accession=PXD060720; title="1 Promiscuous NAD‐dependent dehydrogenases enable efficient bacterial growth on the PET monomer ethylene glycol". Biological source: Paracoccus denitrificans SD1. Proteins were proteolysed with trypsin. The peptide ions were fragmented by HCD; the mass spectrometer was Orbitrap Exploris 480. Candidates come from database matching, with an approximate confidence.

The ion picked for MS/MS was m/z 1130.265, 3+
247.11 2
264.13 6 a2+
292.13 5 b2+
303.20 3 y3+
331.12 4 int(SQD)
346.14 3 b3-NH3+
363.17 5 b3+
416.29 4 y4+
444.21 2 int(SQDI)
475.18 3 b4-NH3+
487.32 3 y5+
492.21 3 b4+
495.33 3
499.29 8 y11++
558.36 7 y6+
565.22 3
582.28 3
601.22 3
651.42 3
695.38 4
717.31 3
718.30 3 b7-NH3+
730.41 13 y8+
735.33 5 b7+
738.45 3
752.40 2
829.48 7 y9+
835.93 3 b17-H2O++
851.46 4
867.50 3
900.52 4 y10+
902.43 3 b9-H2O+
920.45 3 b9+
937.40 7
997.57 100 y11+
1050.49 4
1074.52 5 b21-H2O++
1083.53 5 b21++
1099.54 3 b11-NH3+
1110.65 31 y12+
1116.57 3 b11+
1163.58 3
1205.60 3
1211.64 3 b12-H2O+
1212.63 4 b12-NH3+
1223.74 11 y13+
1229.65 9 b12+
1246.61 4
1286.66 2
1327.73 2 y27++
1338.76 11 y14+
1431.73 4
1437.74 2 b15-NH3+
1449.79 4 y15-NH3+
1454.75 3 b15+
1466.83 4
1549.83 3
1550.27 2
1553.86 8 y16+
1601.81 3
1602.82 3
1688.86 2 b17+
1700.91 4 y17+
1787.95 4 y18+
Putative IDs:
- QYAESGVGKPVIGPAFSFSQDILPAVGDAALGVK - firm
Elemental formula: C155H242N38O47
Monoisotopic mass: 3387.7715 Da
Matched intensity: 80%
Cleavages seen: 22 of 33
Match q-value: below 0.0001
Protein match: Amino acid/amide ABC transporter substrate-binding protein, HAAT family (Pden_5095, A1BCB1)
Species: Paracoccus denitrificans
Order not shown by the fragments: Q1-Y2, S5-V7, G8-K9, P10-V11, G13-A15, S19-Q20, G27-D28, G32-K34